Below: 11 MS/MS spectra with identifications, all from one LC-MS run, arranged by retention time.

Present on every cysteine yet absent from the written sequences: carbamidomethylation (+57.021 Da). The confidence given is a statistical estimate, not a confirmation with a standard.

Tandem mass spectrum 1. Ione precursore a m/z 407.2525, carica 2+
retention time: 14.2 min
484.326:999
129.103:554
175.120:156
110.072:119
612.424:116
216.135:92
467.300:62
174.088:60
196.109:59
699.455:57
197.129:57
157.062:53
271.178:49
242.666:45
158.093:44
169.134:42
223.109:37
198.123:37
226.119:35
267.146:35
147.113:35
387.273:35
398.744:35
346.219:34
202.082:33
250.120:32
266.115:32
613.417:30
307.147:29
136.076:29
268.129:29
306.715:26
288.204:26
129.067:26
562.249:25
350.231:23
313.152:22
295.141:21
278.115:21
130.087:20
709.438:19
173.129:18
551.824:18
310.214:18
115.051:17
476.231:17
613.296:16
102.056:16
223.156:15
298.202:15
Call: NSKPVLR
Confidence in the match: almost certain
Not ruled out: none
Elemental formula: C35H64N12O10
Backbone bonds with an ion: 6 of 6
Neutral mass: 812.490 Da
Peak identities: 175.12 y1, 288.20 y2, 387.27 y3, 484.33 y4, 242.67 y4 2+, 612.42 y5, 306.72 y5 2+, 699.46 y6, 350.23 y6 2+, 202.08 b2, 158.09 y1-NH3, 271.18 y2-NH3, 467.30 y4-NH3, 298.20 y5-NH3 2+, 313.15 b3-NH3, 174.09 a2, 398.74 p-NH3 2+, 169.13 PV-CO internal, 197.13 PV internal, 198.12 SK-H2O internal, 216.14 SK internal, 310.21 PVL internal

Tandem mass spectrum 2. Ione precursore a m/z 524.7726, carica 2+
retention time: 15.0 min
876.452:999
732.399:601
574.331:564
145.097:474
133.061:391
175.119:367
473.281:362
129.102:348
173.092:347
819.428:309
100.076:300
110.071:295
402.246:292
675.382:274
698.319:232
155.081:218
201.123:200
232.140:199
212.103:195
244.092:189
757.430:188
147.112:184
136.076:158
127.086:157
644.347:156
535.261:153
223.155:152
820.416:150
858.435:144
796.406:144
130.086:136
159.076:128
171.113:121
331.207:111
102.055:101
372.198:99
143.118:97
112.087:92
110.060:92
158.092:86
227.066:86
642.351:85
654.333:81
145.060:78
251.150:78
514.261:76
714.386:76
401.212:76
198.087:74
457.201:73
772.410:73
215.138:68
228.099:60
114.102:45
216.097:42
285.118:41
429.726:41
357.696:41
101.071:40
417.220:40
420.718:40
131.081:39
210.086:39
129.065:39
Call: ATGSGTTAAVGR
Confidence in the match: almost certain
Not ruled out: none
Elemental formula: C41H73N15O17
Backbone bonds with an ion: 10 of 11
Neutral mass: 1047.531 Da
Peak identities: 175.12 y1, 232.14 y2, 331.21 y3, 402.25 y4, 473.28 y5, 574.33 y6, 675.38 y7, 732.40 y8, 819.43 y9, 876.45 y10, 173.09 b2, 158.09 y1-NH3, 714.39 y8-H2O, 357.70 y8-H2O 2+, 401.21 y9-H2O 2+, 858.44 y10-H2O, 429.73 y10-H2O 2+, 155.08 b2-H2O, 212.10 b3-H2O, 457.20 b6-H2O, 145.10 a2, 131.08 TG-CO internal, 143.12 AV-CO internal, 145.06 GS internal, 159.08 TG internal, 171.11 AV internal, 112.09 imm R-NH3

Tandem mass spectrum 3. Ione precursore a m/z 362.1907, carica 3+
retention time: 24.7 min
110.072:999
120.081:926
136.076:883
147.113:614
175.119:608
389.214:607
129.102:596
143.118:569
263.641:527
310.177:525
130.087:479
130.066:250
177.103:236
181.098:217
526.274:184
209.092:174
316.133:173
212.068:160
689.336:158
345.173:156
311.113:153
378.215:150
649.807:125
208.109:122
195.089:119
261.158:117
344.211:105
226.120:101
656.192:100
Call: QPGIYHVDR
Confidence in the match: almost certain
Not ruled out: none
Elemental formula: C48H73N15O14
Backbone bonds with an ion: 5 of 8
Neutral mass: 1083.550 Da
Peak identities: 175.12 y1, 389.21 y3, 526.27 y4, 263.64 y4 2+, 689.34 y5, 345.17 y5 2+, 226.12 b2, 208.11 b2-H2O, 209.09 b2-NH3, 378.22 b4-H2O, 110.07 imm H, 136.08 imm Y

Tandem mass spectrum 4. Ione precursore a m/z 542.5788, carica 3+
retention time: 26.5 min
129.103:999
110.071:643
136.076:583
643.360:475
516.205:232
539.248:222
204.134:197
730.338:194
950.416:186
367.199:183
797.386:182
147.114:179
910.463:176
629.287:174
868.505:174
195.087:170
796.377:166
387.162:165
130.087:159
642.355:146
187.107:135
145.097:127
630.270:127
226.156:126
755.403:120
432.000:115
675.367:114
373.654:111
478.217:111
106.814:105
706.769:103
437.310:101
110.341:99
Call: RDDELTYGHGDYGK
Confidence in the match: almost certain
Not ruled out: none
Elemental formula: C69H100N20O26
Backbone bonds with an ion: 9 of 13
Neutral mass: 1624.715 Da
Peak identities: 147.11 y1, 204.13 y2, 367.20 y3, 539.25 y5, 387.16 b3, 516.21 b4, 629.29 b5, 730.34 b6, 950.42 b8, 630.27 b11 2+, 129.10 y1-H2O, 130.09 y1-NH3, 187.11 y2-NH3, 195.09 GH internal, 110.07 imm H, 136.08 imm Y

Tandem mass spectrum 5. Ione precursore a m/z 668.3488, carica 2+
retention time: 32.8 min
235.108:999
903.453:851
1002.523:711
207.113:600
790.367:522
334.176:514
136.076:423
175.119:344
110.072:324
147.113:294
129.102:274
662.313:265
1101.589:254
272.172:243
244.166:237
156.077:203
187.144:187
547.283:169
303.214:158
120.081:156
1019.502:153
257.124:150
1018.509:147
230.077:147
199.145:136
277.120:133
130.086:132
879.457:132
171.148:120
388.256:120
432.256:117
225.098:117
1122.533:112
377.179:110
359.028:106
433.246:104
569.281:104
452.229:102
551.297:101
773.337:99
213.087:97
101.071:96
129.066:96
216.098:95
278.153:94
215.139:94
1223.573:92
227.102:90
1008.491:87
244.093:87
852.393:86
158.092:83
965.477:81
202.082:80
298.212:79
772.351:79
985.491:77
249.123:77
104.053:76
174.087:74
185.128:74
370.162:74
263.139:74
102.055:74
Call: AYVVLQDDEKR
Confidence in the match: almost certain
Not ruled out: none
Elemental formula: C58H94N16O20
Backbone bonds with an ion: 9 of 10
Neutral mass: 1334.683 Da
Peak identities: 175.12 y1, 303.21 y2, 432.26 y3, 547.28 y4, 662.31 y5, 790.37 y6, 903.45 y7, 452.23 y7 2+, 1002.52 y8, 1101.59 y9, 551.30 y9 2+, 235.11 b2, 334.18 b3, 433.25 b4, 158.09 y1-NH3, 772.35 y6-H2O, 773.34 y6-NH3, 985.49 y8-NH3, 207.11 a2, 171.15 VV-CO internal, 199.15 VV internal, 216.10 QD-CO internal, 244.09 QD internal, 263.14 YV internal, 101.07 imm Q, 102.06 imm E, 136.08 imm Y

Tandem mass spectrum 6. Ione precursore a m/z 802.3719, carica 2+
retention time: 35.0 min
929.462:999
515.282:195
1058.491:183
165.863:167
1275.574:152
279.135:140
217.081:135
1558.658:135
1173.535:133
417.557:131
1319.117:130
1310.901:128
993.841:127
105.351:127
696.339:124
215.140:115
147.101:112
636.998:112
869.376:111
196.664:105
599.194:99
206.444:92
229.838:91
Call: TDITDEPACQNAIR
Confidence in the match: highly likely
Not ruled out: none
Elemental formula: C64H106N20O26S
Backbone bonds with an ion: 4 of 13
Neutral mass: 1602.729 Da
Peak identities: 929.46 y8, 1058.49 y9, 1173.54 y10, 217.08 b2

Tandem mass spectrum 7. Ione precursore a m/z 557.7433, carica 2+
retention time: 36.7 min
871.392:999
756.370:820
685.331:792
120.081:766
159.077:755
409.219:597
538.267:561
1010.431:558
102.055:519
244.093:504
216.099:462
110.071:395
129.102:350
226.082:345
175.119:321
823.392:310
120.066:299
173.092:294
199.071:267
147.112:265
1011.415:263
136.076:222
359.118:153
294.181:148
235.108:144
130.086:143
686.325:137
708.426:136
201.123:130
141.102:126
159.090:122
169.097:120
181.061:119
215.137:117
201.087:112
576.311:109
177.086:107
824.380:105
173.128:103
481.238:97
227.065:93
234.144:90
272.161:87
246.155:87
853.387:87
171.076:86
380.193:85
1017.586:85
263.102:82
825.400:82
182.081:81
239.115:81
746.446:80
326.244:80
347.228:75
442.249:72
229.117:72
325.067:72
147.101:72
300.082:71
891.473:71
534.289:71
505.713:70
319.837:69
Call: NEDAFEYAR
Confidence in the match: almost certain
Not ruled out: none
Elemental formula: C48H67N13O18
Backbone bonds with an ion: 7 of 8
Neutral mass: 1113.472 Da
Peak identities: 175.12 y1, 246.16 y2, 409.22 y3, 538.27 y4, 685.33 y5, 756.37 y6, 871.39 y7, 244.09 b2, 359.12 b3, 853.39 y7-H2O, 226.08 b2-H2O, 227.07 b2-NH3, 216.10 a2, 235.11 YA internal, 102.06 imm E, 120.08 imm F, 136.08 imm Y

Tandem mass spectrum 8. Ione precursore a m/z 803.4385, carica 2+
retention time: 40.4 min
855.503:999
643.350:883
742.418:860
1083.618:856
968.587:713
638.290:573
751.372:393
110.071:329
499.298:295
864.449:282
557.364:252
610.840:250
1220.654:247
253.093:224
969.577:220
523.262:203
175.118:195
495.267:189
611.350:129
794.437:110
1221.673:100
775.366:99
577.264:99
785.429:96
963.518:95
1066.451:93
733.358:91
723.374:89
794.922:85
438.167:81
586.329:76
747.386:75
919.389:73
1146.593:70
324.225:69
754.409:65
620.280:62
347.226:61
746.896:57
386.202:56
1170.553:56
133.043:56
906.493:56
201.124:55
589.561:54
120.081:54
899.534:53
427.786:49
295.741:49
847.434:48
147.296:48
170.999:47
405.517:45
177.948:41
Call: LSGQHDIIVGSPVAGR
Confidence in the match: almost certain
Not ruled out: none
Elemental formula: C69H116N22O22
Backbone bonds with an ion: 11 of 15
Neutral mass: 1604.862 Da
Peak identities: 175.12 y1, 499.30 y5, 586.33 y6, 643.35 y7, 742.42 y8, 855.50 y9, 968.59 y10, 1083.62 y11, 610.84 y12 2+, 746.90 y15 2+, 201.12 b2, 386.20 b4, 523.26 b5, 638.29 b6, 751.37 b7, 864.45 b8, 963.52 b9, 620.28 b6-H2O, 733.36 b7-H2O, 847.43 b8-NH3, 495.27 a5, 723.37 a7, 794.44 p-H2O 2+, 794.92 p-NH3 2+, 253.09 HD internal, 110.07 imm H

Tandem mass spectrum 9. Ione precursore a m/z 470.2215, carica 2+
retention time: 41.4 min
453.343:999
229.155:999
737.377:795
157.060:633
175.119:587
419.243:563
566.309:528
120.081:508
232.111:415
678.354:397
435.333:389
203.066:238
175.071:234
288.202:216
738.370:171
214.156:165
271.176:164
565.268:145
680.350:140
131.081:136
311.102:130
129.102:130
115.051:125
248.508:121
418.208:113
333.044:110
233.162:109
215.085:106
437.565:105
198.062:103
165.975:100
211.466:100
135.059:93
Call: SDGNFMIR
Confidence in the match: almost certain
Not ruled out: none
Elemental formula: C39H62N12O13S
Backbone bonds with an ion: 6 of 7
Neutral mass: 938.428 Da
Peak identities: 175.12 y1, 288.20 y2, 419.24 y3, 566.31 y4, 680.35 y5, 737.38 y6, 203.07 b2, 271.18 y2-NH3, 175.07 a2, 120.08 imm F

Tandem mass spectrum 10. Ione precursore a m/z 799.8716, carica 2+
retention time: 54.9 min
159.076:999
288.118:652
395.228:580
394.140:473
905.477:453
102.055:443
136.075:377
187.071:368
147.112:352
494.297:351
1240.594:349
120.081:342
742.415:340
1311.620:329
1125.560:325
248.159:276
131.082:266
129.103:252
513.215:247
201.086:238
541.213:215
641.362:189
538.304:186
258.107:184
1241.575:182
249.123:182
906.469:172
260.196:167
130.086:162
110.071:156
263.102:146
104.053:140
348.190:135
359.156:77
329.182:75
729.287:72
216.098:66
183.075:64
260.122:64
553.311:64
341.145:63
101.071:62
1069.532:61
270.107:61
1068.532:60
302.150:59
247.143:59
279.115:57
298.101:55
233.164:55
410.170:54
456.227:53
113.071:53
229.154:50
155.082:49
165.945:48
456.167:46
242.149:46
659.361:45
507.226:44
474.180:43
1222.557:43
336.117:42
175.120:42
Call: TGEADGYYTFVFTK
Confidence in the match: almost certain
Not ruled out: none
Elemental formula: C75H103N15O24
Backbone bonds with an ion: 12 of 13
Neutral mass: 1597.729 Da
Peak identities: 147.11 y1, 248.16 y2, 395.23 y3, 494.30 y4, 641.36 y5, 742.42 y6, 905.48 y7, 1068.53 y8, 1125.56 y9, 1240.59 y10, 1311.62 y11, 159.08 b2, 288.12 b3, 359.16 b4, 474.18 b5, 129.10 y1-H2O, 130.09 y1-NH3, 270.11 b3-H2O, 341.15 b4-H2O, 456.17 b5-H2O, 131.08 a2, 260.12 a3, 183.08 EA-H2O internal, 187.07 GE internal, 201.09 EA internal, 247.14 FV internal, 249.12 TF internal, 258.11 GEA internal, 336.12 DGY internal, 348.19 TFV internal, 102.06 imm E, 120.08 imm F, 136.08 imm Y, 1069.53 y8 isotope

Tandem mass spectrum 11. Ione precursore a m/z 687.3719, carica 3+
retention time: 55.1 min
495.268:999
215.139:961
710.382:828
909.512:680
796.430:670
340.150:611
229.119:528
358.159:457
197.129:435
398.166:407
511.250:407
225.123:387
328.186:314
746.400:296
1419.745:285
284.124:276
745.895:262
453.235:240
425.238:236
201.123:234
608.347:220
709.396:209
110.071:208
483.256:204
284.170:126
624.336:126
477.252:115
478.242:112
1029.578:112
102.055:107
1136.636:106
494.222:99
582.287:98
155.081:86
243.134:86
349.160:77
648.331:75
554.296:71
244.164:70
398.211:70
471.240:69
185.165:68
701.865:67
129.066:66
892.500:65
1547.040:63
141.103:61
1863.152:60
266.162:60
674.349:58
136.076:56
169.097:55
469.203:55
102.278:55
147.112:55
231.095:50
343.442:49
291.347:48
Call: EIDLVAPGENILSTLPNHK
Confidence in the match: almost certain
Not ruled out: none
Elemental formula: C91H150N24O30
Backbone bonds with an ion: 14 of 18
Neutral mass: 2059.094 Da
Peak identities: 147.11 y1, 284.17 y2, 398.21 y3, 495.27 y4, 608.35 y5, 709.40 y6, 796.43 y7, 909.51 y8, 1136.64 y10, 1419.75 y13, 710.38 y13 2+, 745.90 y14 2+, 243.13 b2, 358.16 b3, 471.24 b4, 266.16 y2-H2O, 477.25 y4-H2O, 478.24 y4-NH3, 892.50 y8-NH3, 624.34 y11-H2O 2+, 701.87 y13-NH3 2+, 225.12 b2-H2O, 340.15 b3-H2O, 453.24 b4-H2O, 102.06 a1, 215.14 a2, 141.10 AP-CO internal, 155.08 PG internal, 169.10 AP internal, 201.12 LS internal, 229.12 ID internal, 284.12 PGE internal, 328.19 DLV internal, 349.16 PNH internal, 398.17 PGEN internal, 511.25 PGENI internal, 110.07 imm H, 746.40 y14 2+ isotope

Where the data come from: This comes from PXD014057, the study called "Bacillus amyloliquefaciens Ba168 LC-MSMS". The biological source of the sample is Bacillus amyloliquefaciens. Shotgun proteomic profiling of the secreted proteins of the biocontrol strain Bacillus amyloliquefaciens Ba168 to identify antimicrobial proteins active against apple blue mold (Penicillium expansum). A single culture supernatant protein sample was analysed; no comparative groups. Protease for the digest: trypsin. Instrument used: Q Exactive.